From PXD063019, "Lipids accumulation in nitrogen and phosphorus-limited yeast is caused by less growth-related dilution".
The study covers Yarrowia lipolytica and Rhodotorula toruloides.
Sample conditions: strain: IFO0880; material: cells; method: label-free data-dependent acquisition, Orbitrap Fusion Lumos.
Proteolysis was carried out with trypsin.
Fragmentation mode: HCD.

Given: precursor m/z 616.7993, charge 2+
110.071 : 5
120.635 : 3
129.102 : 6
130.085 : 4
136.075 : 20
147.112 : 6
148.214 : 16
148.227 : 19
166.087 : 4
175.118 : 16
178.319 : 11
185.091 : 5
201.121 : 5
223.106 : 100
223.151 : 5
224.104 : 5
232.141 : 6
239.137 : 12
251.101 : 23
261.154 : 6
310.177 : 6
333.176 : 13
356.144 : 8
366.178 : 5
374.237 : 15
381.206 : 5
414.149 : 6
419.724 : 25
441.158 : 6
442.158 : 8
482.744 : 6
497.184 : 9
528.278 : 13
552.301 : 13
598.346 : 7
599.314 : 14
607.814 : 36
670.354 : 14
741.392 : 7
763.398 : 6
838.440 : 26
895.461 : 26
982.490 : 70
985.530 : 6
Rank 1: SYSGPAAAFAYK (0.99)
Mods: none; Formula: C58H81N13O17; Calculated mass: 1231.5873 Da; Error: -2.7 ppm; Neutral mass: 1231.584 Da; Cleavage: one end was not made by the enzyme
Peak annotations:
110.071 : 5 = ?
120.635 : 3 = ?
129.102 : 6 = y1-H2O
130.085 : 4 = y1-NH3
136.075 : 20 = Y immonium
147.112 : 6 = y1
148.214 : 16 = ?
148.227 : 19 = ?
166.087 : 4 = ?
175.118 : 16 = ?
178.319 : 11 = ?
185.091 : 5 = ?
201.121 : 5 = ?
223.106 : 100 = a2
223.151 : 5 = ?
224.104 : 5 = ?
232.141 : 6 = ?
239.137 : 12 = ?
251.101 : 23 = b2
261.154 : 6 = ?
310.177 : 6 = y2
333.176 : 13 = ?
356.144 : 8 = ?
366.178 : 5 = ?
374.237 : 15 = ?
381.206 : 5 = y3
414.149 : 6 = ?
419.724 : 25 = y8 2+
441.158 : 6 = ?
442.158 : 8 = ?
482.744 : 6 = y10-H2O 2+
497.184 : 9 = ?
528.278 : 13 = y4
552.301 : 13 = ?
598.346 : 7 = ?
599.314 : 14 = y5
607.814 : 36 = ?
670.354 : 14 = y6
741.392 : 7 = y7
763.398 : 6 = ?
838.440 : 26 = y8
895.461 : 26 = y9
982.490 : 70 = y10
985.530 : 6 = ?